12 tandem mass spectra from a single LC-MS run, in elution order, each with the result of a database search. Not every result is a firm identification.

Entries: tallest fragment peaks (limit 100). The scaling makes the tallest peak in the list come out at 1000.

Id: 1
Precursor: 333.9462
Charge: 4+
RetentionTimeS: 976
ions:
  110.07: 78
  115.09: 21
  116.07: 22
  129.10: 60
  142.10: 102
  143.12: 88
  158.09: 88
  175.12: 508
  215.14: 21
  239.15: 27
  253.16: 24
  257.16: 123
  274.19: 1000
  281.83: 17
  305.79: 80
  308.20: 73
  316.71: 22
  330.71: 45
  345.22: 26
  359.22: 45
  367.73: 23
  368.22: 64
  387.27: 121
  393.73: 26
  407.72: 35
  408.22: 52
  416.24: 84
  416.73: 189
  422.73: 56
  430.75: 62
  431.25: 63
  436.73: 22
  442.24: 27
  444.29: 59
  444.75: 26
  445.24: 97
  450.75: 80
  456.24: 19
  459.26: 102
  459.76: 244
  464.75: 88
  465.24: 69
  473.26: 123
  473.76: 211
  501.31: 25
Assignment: IRRPHGN[Deamidated]GGIVR
Probability correct: 98%
Neutral mass: 1331.756 Da
Fragment annotation:
  110.07 imm H
  158.09 y1-NH3
  175.12 y1
  253.16 b2-NH3
  257.16 y2-NH3
  274.19 y2
  330.71 b5++
  359.22 b6++
  387.27 y3
  407.72 b7-H2O++
  408.22 b7-NH3++
  416.73 b7++
  444.29 y4
  445.24 b8++
  464.75 b9-H2O++
  465.24 b9-NH3++
  473.76 b9++
  501.31 y5

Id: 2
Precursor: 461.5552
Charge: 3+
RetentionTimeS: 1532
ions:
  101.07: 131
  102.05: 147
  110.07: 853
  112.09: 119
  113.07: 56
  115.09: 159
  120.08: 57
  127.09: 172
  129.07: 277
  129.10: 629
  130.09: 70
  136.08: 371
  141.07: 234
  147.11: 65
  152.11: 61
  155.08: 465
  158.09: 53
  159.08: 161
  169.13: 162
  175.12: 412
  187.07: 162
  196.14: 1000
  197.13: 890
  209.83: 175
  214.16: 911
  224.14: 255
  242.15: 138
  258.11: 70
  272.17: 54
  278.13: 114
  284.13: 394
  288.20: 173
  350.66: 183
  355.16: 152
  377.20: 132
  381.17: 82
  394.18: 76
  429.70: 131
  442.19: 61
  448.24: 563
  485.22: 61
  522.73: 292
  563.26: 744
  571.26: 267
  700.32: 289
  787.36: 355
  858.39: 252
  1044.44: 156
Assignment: QLPGEASHDAVCR
Probability correct: 99%
Neutral mass: 1381.644 Da
Fragment annotation:
  101.07 a1
  102.05 imm E
  110.07 imm H
  112.09 imm R-NH3
  127.09 PG-CO internal
  141.07 AS-H2O internal
  155.08 PG internal
  158.09 y1-NH3
  159.08 AS internal
  175.12 y1
  187.07 GE internal
  214.16 a2
  224.14 b2-H2O
  242.15 b2
  258.11 GEA internal
  278.13 y2
  284.13 PGE internal
  350.66 y6++
  355.16 PGEA internal
  377.20 y3
  381.17 y11+++
  394.18 y7++
  429.70 y8++
  442.19 PGEAS internal
  448.24 y4
  485.22 y9-H2O++
  522.73 y10++
  563.26 y5
  571.26 y11++
  700.32 y6
  787.36 y7
  858.39 y8
  1044.44 y10

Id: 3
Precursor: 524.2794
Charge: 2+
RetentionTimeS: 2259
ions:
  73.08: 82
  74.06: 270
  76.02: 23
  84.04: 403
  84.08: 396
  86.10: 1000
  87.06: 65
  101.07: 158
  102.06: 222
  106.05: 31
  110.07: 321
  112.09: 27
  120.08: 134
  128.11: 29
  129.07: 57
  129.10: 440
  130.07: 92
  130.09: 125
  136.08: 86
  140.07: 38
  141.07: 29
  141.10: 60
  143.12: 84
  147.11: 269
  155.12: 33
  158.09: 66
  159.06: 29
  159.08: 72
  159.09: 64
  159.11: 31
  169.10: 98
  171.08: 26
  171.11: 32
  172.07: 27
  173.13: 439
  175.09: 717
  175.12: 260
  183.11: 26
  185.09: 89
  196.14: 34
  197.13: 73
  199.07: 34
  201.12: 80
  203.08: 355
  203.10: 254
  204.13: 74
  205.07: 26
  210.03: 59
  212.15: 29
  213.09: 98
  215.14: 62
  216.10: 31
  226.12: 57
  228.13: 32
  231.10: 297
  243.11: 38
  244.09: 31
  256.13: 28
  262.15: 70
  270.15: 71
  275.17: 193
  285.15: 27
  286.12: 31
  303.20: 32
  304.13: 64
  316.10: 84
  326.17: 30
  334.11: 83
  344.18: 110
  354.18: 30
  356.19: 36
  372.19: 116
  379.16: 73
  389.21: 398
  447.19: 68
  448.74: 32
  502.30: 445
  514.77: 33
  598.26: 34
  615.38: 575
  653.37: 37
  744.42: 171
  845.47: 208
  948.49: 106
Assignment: VCTELINGAK
Probability correct: 99%
Neutral mass: 1046.544 Da
Fragment annotation:
  74.06 imm T
  84.04 imm E-H2O
  84.08 imm K-NH3
  86.10 imm L/I
  87.06 imm N
  101.07 GA-CO internal
  102.06 imm E
  129.07 GA internal
  129.10 y1-H2O
  130.09 y1-NH3
  147.11 y1
  172.07 NG internal
  175.09 a2
  201.12 y2-NH3
  203.08 b2
  203.10 TE-CO internal
  205.07 CT internal
  213.09 TE-H2O internal
  228.13 IN internal
  231.10 TE internal
  243.11 NGA internal
  275.17 y3
  285.15 ING internal
  286.12 b3-H2O
  304.13 b3
  316.10 CTE-H2O internal
  326.17 TEL-H2O internal
  334.11 CTE internal
  344.18 TEL internal
  356.19 INGA internal
  372.19 y4-NH3
  389.21 y4
  447.19 CTEL internal
  502.30 y5
  615.38 y6
  744.42 y7
  845.47 y8
  948.49 y9

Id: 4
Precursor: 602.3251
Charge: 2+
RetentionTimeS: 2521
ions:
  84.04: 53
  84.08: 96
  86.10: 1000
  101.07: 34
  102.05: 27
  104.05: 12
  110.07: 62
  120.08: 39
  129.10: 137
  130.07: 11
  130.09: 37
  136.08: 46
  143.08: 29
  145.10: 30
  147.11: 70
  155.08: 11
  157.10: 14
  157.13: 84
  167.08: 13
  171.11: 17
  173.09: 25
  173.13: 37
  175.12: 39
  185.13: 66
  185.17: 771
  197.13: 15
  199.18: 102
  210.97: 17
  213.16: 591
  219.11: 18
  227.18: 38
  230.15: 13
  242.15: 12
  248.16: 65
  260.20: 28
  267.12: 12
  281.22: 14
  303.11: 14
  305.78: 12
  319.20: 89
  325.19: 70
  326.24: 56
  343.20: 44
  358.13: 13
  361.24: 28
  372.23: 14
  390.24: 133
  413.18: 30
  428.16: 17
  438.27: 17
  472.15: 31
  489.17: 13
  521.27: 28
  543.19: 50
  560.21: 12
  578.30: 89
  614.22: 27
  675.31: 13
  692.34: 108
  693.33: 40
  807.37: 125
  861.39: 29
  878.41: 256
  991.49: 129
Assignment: VLIANN[Deamidated]GMAATK
Probability correct: 60%
Close rivals: VLIAN[Deamidated]NGMAATK [35%]
Neutral mass: 1202.636 Da
Fragment annotation (first sequence):
  84.08 imm K-NH3
  86.10 imm L/I
  104.05 imm M
  129.10 y1-H2O
  130.09 y1-NH3
  143.08 AA internal
  145.10 AT-CO internal
  147.11 y1
  155.08 AT-H2O internal
  157.13 IA-CO internal
  173.09 AT internal
  185.13 IA internal
  185.17 a2
  199.18 LI-CO internal
  213.16 b2
  227.18 LI internal
  230.15 y2-H2O
  248.16 y2
  319.20 y3
  326.24 b3
  358.13 ANN[Deamidated]G internal
  372.23 y4-H2O
  390.24 y4
  521.27 y5
  578.30 y6
  675.31 y7-H2O
  807.37 y8
  861.39 y9-NH3
  878.41 y9
  991.49 y10

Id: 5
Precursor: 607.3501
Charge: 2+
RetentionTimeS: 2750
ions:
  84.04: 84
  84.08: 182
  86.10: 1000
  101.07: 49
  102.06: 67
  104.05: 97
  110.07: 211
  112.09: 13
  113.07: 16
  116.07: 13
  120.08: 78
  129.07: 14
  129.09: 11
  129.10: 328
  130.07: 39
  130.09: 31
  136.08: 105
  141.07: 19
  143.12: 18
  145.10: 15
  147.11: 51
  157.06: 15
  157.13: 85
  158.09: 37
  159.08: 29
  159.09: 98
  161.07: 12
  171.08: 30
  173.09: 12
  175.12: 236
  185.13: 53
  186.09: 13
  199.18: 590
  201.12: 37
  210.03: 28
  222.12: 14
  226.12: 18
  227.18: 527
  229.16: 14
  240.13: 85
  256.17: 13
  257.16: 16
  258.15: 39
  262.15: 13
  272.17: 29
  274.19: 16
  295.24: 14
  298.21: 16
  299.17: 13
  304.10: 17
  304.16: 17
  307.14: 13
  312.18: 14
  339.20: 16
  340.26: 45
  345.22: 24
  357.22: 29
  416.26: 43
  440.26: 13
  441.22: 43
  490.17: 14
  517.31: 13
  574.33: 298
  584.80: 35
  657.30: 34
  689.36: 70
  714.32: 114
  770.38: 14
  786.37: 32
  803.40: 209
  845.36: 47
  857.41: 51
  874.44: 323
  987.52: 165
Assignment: ILIANN[Deamidated]GTAAVR
Probability correct: 99%
Neutral mass: 1212.686 Da
Fragment annotation:
  86.10 imm L/I
  112.09 imm R-NH3
  141.07 GT-H2O internal
  145.10 TA-CO internal
  157.13 IA-CO internal
  158.09 y1-NH3
  159.08 GT internal
  173.09 TA internal
  175.12 y1
  185.13 IA internal
  186.09 AN internal
  199.18 a2
  227.18 b2
  257.16 y2-NH3
  274.19 y2
  298.21 LIA internal
  299.17 IAN internal
  340.26 b3
  416.26 y4
  517.31 y5
  574.33 y6
  689.36 y7
  786.37 y8-NH3
  803.40 y8
  857.41 y9-NH3
  874.44 y9
  987.52 y10

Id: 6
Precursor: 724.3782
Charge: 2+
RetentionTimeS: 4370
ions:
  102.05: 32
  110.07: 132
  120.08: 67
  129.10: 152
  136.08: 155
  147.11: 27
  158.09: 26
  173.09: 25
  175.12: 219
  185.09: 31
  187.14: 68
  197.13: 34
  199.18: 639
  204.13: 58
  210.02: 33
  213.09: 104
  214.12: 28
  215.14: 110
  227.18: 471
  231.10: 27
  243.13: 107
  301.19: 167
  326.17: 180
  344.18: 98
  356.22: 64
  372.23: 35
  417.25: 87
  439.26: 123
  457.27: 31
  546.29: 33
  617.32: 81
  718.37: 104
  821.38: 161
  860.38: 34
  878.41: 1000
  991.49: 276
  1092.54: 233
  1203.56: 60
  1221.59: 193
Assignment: ILETLGCTAELER
Probability correct: 99%
Neutral mass: 1446.742 Da
Fragment annotation:
  102.05 imm E
  158.09 y1-NH3
  173.09 TA internal
  175.12 y1
  187.14 TL-CO internal
  197.13 TL-H2O internal
  199.18 a2
  213.09 ET-H2O internal
  215.14 TL internal
  227.18 b2
  231.10 ET internal
  243.13 LE internal
  326.17 LET-H2O internal
  344.18 LET internal
  356.22 b3
  417.25 y3
  439.26 b4-H2O
  457.27 b4
  546.29 y4
  617.32 y5
  718.37 y6
  821.38 y7
  878.41 y8
  991.49 y9
  1092.54 y10
  1203.56 y11-H2O
  1221.59 y11

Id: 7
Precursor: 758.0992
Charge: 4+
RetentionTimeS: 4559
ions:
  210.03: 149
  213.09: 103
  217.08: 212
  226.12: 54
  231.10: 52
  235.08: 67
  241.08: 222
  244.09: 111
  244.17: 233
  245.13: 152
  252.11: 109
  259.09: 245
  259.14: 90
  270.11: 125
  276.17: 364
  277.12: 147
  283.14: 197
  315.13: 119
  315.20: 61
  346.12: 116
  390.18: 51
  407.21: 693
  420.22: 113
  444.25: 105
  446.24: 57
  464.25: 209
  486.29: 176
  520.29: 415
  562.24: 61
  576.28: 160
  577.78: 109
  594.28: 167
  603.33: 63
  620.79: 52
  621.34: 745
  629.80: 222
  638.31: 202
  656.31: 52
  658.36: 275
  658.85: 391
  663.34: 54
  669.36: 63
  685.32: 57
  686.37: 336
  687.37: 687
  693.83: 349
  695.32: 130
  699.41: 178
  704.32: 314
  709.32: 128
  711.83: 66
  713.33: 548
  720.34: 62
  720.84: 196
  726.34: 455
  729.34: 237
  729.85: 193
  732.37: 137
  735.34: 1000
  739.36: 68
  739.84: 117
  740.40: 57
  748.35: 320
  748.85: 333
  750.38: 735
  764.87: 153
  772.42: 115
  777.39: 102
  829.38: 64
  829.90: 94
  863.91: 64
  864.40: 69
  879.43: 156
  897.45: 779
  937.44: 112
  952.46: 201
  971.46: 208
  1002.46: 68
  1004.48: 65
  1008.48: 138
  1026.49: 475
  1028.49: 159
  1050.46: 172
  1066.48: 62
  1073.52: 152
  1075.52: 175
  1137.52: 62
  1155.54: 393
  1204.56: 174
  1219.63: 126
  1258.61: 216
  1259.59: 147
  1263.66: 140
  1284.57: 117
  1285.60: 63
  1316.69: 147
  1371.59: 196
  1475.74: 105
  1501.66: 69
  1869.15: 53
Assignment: KSLDKAEEGDGGAQAAESEEEFETLMTR isolated at M+1
Probability correct: 99%
Neutral mass: 3028.368 Da (M+1 peak)
Fragment annotation:
  217.08 ES internal
  241.08 EE-H2O internal
  245.13 LM internal
  259.09 EE internal
  259.14 y2-NH3
  276.17 y2
  277.12 EF internal
  346.12 ESE internal
  390.18 y3-NH3
  407.21 y3
  444.25 b4
  520.29 y4
  594.28 b12++
  603.33 y5-H2O
  620.79 b13-H2O++
  621.34 y5
  629.80 b13++
  685.32 b14-NH3++
  693.83 b14++
  720.34 b15-H2O++
  720.84 b15-NH3++
  732.37 y6-H2O
  750.38 y6
  764.87 b16++
  772.42 b7
  829.38 b17++
  863.91 b18-H2O++
  864.40 b18-NH3++
  879.43 y7-H2O
  897.45 y7
  937.44 b19++
  1008.48 y8-H2O
  1026.49 y8
  1066.48 b21++
  1073.52 b10
  1137.52 y9-H2O
  1155.54 y9
  1258.61 b13
  1284.57 y10

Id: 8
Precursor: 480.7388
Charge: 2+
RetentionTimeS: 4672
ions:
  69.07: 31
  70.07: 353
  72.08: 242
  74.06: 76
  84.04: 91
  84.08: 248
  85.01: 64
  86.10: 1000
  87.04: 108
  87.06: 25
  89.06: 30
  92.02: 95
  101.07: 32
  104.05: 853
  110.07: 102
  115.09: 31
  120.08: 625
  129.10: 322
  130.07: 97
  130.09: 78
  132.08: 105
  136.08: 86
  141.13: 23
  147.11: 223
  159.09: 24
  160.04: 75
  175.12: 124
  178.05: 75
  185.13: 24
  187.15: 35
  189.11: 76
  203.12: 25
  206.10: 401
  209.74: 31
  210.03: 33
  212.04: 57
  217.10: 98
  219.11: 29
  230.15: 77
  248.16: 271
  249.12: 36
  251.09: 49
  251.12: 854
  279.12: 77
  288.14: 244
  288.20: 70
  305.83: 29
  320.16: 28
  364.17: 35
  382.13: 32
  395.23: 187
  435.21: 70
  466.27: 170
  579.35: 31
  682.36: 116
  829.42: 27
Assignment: MFCIAFTK
Probability correct: 99%
Neutral mass: 959.463 Da
Fragment annotation:
  74.06 imm T
  84.08 imm K-NH3
  86.10 imm L/I
  104.05 imm M
  120.08 imm F
  129.10 y1-H2O
  130.09 y1-NH3
  147.11 y1
  185.13 IA internal
  189.11 CI-CO internal
  217.10 CI internal
  219.11 AF internal
  230.15 y2-H2O
  248.16 y2
  249.12 FT internal
  251.12 a2
  279.12 b2
  288.14 CIA internal
  320.16 AFT internal
  364.17 FCI internal
  382.13 b3
  395.23 y3
  435.21 FCIA internal
  466.27 y4
  579.35 y5
  682.36 y6
  829.42 y7

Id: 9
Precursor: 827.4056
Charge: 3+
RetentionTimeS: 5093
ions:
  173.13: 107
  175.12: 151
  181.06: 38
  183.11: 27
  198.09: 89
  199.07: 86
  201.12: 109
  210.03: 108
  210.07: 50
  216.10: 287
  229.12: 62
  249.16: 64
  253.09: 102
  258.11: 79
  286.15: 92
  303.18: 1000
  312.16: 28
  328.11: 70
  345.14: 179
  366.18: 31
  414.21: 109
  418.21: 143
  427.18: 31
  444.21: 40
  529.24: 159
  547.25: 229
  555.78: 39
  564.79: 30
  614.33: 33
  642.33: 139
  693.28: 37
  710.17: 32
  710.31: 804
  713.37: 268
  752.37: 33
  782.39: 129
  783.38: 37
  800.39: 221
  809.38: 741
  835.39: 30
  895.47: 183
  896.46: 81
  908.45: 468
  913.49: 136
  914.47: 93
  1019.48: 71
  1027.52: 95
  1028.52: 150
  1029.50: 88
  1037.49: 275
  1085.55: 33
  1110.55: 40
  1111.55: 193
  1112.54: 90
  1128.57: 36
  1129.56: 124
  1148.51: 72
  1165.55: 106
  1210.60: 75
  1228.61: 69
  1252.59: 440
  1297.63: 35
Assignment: YIHDLASLN[Deamidated]TVSQEVVYEDQR
Probability correct: 75%
Neutral mass: 2479.195 Da
Fragment annotation:
  173.13 SL-CO internal
  175.12 y1
  183.11 SL-H2O internal
  198.09 SQ-H2O internal
  201.12 SL internal
  216.10 SQ internal
  229.12 DL internal
  249.16 a2
  253.09 HD internal
  258.11 QE internal
  286.15 y2-NH3
  303.18 y2
  345.14 SQE internal
  366.18 IHD internal
  414.21 b3
  418.21 y3
  444.21 VSQE internal
  529.24 b4
  547.25 y4
  614.33 a5
  642.33 b5
  693.28 y5-NH3
  710.31 y5
  713.37 b6
  782.39 b7-H2O
  800.39 b7
  809.38 y6
  895.47 b8-H2O
  908.45 y7
  913.49 b8
  1019.48 y8-H2O
  1028.52 b9
  1037.49 y8
  1111.55 b10-H2O
  1112.54 b10-NH3
  1129.56 b10
  1148.51 y9-NH3
  1165.55 y9
  1210.60 b11-H2O
  1252.59 y10
  1297.63 b12-H2O

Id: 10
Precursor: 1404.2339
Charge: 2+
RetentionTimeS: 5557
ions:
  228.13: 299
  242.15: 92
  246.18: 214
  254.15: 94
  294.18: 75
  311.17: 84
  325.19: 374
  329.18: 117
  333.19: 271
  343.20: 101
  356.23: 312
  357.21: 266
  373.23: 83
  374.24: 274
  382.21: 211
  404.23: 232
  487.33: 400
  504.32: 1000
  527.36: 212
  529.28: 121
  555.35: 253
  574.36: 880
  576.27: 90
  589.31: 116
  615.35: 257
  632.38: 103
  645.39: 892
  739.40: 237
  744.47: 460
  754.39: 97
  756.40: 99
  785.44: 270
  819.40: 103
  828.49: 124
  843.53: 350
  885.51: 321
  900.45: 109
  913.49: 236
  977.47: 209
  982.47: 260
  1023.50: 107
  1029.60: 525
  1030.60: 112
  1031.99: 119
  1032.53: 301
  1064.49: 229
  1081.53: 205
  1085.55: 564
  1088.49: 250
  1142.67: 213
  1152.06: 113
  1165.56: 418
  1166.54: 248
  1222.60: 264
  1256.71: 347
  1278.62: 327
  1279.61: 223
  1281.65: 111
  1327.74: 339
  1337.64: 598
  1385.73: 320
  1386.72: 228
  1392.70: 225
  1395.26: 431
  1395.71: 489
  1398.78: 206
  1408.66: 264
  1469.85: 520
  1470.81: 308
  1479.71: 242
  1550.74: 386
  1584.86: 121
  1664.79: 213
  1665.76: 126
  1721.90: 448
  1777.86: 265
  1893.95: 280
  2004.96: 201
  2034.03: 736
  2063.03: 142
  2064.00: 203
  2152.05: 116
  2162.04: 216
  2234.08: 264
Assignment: KVDVLTEQGDHDAAANLGEVVASLQVK isolated at M+1
Probability correct: 99%
Neutral mass: 2806.453 Da (M+1 peak)
Fragment annotation:
  228.13 NL internal
  246.18 y2
  311.17 SLQ-H2O internal
  325.19 b3-H2O
  329.18 SLQ internal
  343.20 b3
  356.23 y3-H2O
  357.21 y3-NH3
  374.24 y3
  487.33 y4
  527.36 a5
  555.35 b5
  574.36 y5
  645.39 y6
  744.47 y7
  785.44 b7
  843.53 y8
  913.49 b8
  982.47 b19++
  1023.50 b20-NH3++
  1029.60 y10
  1031.99 b20++
  1081.53 b21++
  1085.55 b10
  1142.67 y11
  1152.06 b23-NH3++
  1222.60 b11
  1256.71 y12
  1281.65 y25-NH3++
  1327.74 y13
  1337.64 b12
  1398.78 y14
  1408.66 b13
  1469.85 y15
  1479.71 b14
  1550.74 b15
  1584.86 y16
  1664.79 b16
  1721.90 y17
  1777.86 b17
  1893.95 y19
  2004.96 y20-NH3
  2063.03 b20
  2162.04 b21
  2234.08 y22-H2O

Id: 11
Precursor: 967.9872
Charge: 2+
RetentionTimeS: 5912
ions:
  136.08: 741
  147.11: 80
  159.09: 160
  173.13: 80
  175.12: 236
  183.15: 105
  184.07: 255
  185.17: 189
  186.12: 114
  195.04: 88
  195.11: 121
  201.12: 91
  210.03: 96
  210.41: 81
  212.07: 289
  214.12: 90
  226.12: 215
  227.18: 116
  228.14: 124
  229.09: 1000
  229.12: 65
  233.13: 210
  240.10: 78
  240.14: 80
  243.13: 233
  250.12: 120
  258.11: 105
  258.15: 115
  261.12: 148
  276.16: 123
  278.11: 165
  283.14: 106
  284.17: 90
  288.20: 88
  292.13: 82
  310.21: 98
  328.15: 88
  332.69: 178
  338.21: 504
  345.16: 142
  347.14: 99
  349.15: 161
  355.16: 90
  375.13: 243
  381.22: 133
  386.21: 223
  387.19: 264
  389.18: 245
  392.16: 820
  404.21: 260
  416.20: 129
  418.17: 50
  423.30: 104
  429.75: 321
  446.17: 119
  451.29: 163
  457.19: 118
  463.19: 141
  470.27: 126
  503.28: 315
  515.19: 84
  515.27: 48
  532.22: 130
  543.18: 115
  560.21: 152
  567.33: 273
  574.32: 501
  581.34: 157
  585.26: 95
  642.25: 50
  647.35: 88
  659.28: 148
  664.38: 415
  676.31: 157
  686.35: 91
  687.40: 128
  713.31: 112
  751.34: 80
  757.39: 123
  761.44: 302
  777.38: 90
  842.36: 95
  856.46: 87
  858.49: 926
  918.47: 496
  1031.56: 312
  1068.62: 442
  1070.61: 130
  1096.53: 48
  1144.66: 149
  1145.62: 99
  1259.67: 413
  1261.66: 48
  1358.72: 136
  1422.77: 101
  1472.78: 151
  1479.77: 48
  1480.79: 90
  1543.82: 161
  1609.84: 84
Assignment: NNYANVDLICQIAVQEK
Probability correct: 99%
Neutral mass: 1933.960 Da
Fragment annotation:
  136.08 imm Y
  147.11 y1
  186.12 NV-CO internal
  201.12 DL-CO internal
  212.07 b2-NH3
  214.12 NV internal
  227.18 LI internal
  228.14 VQ internal
  229.09 b2
  229.12 DL internal
  240.10 QE-H2O internal
  250.12 NY-CO internal
  258.11 QE internal
  258.15 y2-H2O
  276.16 y2
  278.11 NY internal
  345.16 ICQ internal
  349.15 NYA internal
  375.13 b3-NH3
  386.21 y3-H2O
  387.19 y3-NH3
  392.16 b3
  404.21 y3
  416.20 CQIA internal
  446.17 b4-NH3
  463.19 b4
  503.28 y4
  574.32 y5
  659.28 b6-NH3
  676.31 b6
  918.47 y8
  1031.56 y9
  1259.67 y11
  1472.78 y13
  1543.82 y14

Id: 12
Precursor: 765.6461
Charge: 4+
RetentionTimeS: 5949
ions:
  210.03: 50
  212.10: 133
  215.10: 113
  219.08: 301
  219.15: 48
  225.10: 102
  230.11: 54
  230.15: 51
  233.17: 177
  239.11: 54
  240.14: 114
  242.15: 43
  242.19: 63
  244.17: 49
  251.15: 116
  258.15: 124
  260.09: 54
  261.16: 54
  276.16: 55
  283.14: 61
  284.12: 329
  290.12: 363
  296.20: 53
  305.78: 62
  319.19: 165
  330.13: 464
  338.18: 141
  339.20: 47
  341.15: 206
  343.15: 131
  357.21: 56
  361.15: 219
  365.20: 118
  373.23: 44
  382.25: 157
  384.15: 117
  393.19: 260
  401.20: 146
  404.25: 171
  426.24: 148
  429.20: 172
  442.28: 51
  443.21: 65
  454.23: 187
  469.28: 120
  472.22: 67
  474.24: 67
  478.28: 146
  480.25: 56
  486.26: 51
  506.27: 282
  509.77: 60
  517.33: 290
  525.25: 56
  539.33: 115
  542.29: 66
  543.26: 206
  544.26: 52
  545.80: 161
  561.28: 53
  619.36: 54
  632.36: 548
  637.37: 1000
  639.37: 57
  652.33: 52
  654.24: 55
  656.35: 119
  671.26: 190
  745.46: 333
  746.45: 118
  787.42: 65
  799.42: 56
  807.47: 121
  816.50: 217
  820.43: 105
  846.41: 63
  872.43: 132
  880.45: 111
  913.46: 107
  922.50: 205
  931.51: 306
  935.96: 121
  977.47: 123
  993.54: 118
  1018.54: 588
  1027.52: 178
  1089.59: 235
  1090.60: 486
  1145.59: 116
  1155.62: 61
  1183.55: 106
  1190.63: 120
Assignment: SMAALSLITKPNAPGDNTGEPADGLPASHLI isolated at M+1
Probability correct: 45%
Close rivals: SMAALSLITKPNAPGDNTGEPADGLPASHLL isolated at M+1 [45%]
Neutral mass: 3058.555 Da (M+1 peak)
Fragment annotation (first sequence):
  219.08 b2
  283.14 PNA internal
  284.12 GEP internal
  290.12 b3
  319.19 y6++
  338.18 SHL internal
  339.20 GLPA internal
  341.15 APGD internal
  343.15 b4-H2O
  361.15 b4
  382.25 y3
  384.15 PGDN internal
  393.19 PASH internal
  454.23 PADGL internal
  469.28 y4
  474.24 b5
  506.27 PASHL internal
  543.26 b6-H2O
  545.80 y11++
  561.28 b6
  619.36 y6-H2O
  637.37 y6
  656.35 b7-H2O
  807.47 y8
  922.50 y9
  993.54 y10
  1090.60 y11

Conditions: The sample analysed here came from Toxoplasma gondii RH. Experimental condition: strain: RH; material: tachyzoites (purified from human foreskin fibroblasts); treatment: biotin 160 µM; time: 18 h; medium: D10 medium on human foreskin fibroblasts; extract: streptavidin pull-down of biotinylated proteins, on-bead trypsin digest. Proteins were digested with trypsin. Instrument used: Q Exactive.